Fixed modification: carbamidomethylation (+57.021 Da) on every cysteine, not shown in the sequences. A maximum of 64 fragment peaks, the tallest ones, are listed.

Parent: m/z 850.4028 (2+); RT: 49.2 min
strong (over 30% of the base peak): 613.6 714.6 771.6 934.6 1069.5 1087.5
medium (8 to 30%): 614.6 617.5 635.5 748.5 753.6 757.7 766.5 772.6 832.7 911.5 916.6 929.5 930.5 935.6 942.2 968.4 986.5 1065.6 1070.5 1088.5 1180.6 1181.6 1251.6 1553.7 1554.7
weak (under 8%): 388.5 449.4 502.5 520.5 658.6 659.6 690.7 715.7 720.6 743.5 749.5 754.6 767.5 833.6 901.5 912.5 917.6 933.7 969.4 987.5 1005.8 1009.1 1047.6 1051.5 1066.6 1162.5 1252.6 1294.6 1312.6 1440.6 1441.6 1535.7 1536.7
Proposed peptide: SVDFADMYGTPQQLK (very strong)
Modifications: none; Formula: C75H114N18O25S; Calculated monoisotopic mass: 1698.7923 Da; Precursor error: -0.7 ppm; Backbone bonds with an ion: 11 of 14; Source protein: Suppressor of forked domain-containing protein (CHLRE_16g670300v5, A0A2K3CUA0); Residues: 665-679; Protein's organism: Chlamydomonas reinhardtii; Precursor neutral mass: 1698.791 Da
Ions assigned:
ion	m/z
y5	613.6
y7	771.6
y8	934.6
b10	1087.5
b10-H2O	1069.5
y6	714.6
b7-H2O or y13-H2O^2+	748.5
b8	929.5
y10	1180.6
b8-H2O	911.5
y7 isotope	772.6
y8 isotope	935.6
y9	1065.6
b6-H2O or y11-H2O^2+	617.5
y5 isotope	614.6
b10 isotope	1088.5
y7-H2O	753.6
b7	766.5
b10-H2O isotope	1070.5
b9	986.5
y11	1251.6
b14	1553.7
y8-H2O	916.6
y13^2+	757.7
y10 isotope	1181.6
b8 isotope	930.5
b9-H2O	968.4
b14 isotope	1554.7
b6	635.5
y9 isotope	1066.6
b8-H2O isotope	912.5
y6 isotope	715.7
b14-H2O	1535.7
b13	1440.6
b5-H2O	502.5
y10-H2O	1162.5
b12-H2O	1294.6
y3	388.5
b12	1312.6
b5	520.5
b9 isotope	987.5
y11 isotope	1252.6
a8	901.5
b9-H2O isotope	969.4
b13 isotope	1441.6
b7 isotope	767.5
b4	449.4
y9-H2O	1047.6

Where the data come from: organism=Chlamydomonas reinhardtii. Sample conditions: run type: fraction series; material: whole cells; fraction: 50. The digesting enzyme was trypsin. Fragmentation used: CID. Fragment m/z values are accurate only to about 0.5.